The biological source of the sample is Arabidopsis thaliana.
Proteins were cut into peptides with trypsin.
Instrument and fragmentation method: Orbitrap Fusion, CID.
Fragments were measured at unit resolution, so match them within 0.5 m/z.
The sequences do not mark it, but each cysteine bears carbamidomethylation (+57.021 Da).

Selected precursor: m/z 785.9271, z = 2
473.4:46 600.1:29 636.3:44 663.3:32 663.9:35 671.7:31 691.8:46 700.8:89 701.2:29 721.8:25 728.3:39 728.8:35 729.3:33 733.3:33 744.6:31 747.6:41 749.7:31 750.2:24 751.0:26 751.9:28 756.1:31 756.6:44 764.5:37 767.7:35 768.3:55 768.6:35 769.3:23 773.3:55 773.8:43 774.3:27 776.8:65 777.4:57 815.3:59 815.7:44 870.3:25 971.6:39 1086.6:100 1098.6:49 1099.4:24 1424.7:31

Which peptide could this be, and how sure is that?
1) AVEGKDGVNIDNLVK [99%]

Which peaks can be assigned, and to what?
1086.6 -> y10, 776.8 -> precursor-H2O++, 815.3 -> y7, 1098.6 -> b11, 473.4 -> y4, 636.3 -> y12++, 756.6 -> b8, 971.6 -> y9, 1424.7 -> b14, 701.2 -> y13++, 600.1 -> b6, 870.3 -> b9, 750.2 -> y14++

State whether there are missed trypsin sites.
1 missed, following K5.